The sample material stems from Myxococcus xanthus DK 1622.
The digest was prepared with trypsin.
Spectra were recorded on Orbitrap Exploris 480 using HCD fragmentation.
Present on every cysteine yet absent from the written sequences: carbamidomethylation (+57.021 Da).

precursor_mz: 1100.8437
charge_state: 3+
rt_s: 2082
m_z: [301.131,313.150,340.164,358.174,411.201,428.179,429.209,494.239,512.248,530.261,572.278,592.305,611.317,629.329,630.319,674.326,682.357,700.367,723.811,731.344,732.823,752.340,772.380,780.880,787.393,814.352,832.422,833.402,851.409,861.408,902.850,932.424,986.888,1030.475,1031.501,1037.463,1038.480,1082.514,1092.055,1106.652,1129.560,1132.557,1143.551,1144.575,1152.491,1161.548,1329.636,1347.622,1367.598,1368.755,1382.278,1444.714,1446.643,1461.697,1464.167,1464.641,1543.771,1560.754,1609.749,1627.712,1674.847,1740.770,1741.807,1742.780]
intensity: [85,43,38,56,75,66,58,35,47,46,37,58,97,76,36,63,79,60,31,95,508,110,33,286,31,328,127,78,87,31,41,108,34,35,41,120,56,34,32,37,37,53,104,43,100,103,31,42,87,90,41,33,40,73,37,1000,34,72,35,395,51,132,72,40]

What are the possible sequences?
  TAGGAATVASCTLWNVIYPSQDGEVCSSTAAR, 99%

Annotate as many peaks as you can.
int(WN) = 301.131 | int(PSQ) = 313.150 | b5-H2O = 340.164 | b5 = 358.174 | b6-H2O = 411.201 | int(PSQD) = 428.179 | b6 = 429.209 | b7-H2O = 512.248 | b7 = 530.261 | y6 = 592.305 | b8-H2O = 611.317 | b8 = 629.329 | b9-H2O = 682.357 | b9 = 700.367 | y14-H2O++ = 723.811 | y14++ = 732.823 | y7 = 752.340 | b10 = 787.393 | y15++ = 814.352 | y8-H2O = 833.402 | y8 = 851.409 | b12-H2O = 1030.475 | y10 = 1037.463 | b13-H2O = 1143.551 | y11 = 1152.491 | b13 = 1161.548 | b14-H2O = 1329.636 | b14 = 1347.622 | y13 = 1367.598 | y14-H2O = 1446.643 | b15 = 1461.697 | y14 = 1464.641 | b16 = 1560.754 | y15 = 1627.712 | y16 = 1740.770

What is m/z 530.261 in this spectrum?
The peak at m/z 530.261 comes from b7, that is, the first 7 residues (TAGGAAT), charge 1+.

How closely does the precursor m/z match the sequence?
Calculated m/z: 1100.8468; error: -2.9 ppm.